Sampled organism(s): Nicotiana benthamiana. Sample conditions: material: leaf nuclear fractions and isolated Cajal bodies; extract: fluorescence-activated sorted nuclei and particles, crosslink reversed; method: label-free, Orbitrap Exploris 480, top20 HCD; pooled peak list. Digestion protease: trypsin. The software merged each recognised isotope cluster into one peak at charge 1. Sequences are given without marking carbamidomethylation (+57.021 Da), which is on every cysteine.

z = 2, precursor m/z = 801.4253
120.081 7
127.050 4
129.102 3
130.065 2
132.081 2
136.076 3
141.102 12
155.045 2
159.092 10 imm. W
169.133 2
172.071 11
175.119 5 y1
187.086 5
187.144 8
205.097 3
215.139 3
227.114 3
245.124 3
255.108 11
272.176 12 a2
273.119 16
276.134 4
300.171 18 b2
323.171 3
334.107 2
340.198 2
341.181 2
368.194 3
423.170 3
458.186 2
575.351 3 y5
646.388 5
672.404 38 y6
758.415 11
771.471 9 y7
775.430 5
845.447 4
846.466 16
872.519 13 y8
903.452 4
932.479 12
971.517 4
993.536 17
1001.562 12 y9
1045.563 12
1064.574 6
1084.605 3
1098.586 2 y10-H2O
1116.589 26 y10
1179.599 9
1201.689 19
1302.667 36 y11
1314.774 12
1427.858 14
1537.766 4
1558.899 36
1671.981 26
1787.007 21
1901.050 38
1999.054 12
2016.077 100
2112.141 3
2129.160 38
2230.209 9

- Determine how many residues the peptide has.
  13 residues in total.

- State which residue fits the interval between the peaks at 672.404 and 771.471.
  It works out to 99.067, which fits valine (V) (residue mass 99.068).

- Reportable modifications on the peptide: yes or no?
  No modifications to list.

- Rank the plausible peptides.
  LWWDETVPTVVTR
Assignment confidence: good, 90%